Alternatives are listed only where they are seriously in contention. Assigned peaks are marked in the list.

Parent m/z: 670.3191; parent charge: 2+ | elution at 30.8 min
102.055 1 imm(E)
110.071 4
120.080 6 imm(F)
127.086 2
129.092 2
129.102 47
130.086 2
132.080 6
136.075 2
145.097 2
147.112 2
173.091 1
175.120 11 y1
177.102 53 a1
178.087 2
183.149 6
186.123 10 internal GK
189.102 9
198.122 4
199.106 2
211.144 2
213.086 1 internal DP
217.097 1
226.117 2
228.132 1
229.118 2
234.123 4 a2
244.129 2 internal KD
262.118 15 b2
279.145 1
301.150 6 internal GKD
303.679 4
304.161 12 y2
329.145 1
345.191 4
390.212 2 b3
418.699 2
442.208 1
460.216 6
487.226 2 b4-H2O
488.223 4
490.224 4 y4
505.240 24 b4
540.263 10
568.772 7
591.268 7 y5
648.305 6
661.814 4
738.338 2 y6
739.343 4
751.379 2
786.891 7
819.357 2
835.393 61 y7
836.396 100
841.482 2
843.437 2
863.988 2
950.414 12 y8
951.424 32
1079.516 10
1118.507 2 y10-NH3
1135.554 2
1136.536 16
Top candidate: [Carbamidomethyl]-FGKDPFTGEER
ID confidence: 70%
Lower-ranked matches: nothing close
Precursor neutral mass: 1338.624 Da

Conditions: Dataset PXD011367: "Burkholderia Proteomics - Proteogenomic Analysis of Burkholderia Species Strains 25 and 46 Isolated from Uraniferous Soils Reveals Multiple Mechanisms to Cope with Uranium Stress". Sampled organism(s): Burkholderia sp. H5.7(2011). Two Burkholderia strains isolated from uranium-contaminated soil were grown in microcosms with or without uranyl nitrate to study how they cope with uranium stress. Cell proteomes from treated and untreated cultures at day 1, the time of maximum uranium depletion, were compared by label-free shotgun proteomics alongside genome sequencing. Sample details: strain: SRS-46; genome: SAMN08567954; material: cells; treatment: uranyl nitrate; dose: 1000 µM uranium; time: 1 day; medium: 4 M medium with 0.04% yeast extract. The proteins underwent trypsin digestion. Recorded on Q Exactive.